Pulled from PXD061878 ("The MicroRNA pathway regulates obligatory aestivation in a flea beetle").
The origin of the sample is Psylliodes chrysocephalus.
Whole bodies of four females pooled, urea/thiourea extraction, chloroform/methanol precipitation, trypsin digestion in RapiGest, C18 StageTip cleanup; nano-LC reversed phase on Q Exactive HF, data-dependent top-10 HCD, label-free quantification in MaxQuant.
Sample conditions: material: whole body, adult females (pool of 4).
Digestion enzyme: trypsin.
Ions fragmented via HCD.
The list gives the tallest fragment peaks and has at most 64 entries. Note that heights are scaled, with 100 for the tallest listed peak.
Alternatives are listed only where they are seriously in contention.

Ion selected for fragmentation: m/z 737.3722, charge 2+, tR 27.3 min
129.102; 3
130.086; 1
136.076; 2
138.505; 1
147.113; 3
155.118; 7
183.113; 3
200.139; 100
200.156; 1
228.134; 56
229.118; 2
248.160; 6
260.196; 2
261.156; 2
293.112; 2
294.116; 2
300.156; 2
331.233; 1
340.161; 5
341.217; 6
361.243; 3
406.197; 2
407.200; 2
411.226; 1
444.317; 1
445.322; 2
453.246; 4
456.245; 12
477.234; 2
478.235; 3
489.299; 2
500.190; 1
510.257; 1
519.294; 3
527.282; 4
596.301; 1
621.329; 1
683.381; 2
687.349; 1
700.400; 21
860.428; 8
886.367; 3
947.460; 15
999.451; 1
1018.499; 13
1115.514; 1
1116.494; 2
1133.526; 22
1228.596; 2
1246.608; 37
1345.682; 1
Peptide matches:
* [+57.0215]-AVLDASC[+57.0215]PNQITK | 0.70
Observed mass: 1472.730 Da
Assignments: 129.102 -> y1-18, 130.086 -> y1-17, 147.113 -> y1, 200.139 -> a2, 228.134 -> b2, 229.118 -> int LD, 248.160 -> y2, 300.156 -> int LDA, 340.161 -> int PNQ, 341.217 -> b3, 361.243 -> y3, 453.246 -> int PNQI, 456.245 -> b4, 489.299 -> y4, 500.190 -> int C[+57.0215]PNQ, 527.282 -> b5, 596.301 -> b6-18, 700.400 -> y6, 860.428 -> y7, 947.460 -> y8, 1018.499 -> y9, 1115.514 -> y10-18, 1116.494 -> y10-17, 1133.526 -> y10, 1228.596 -> y11-18, 1246.608 -> y11, 1345.682 -> y12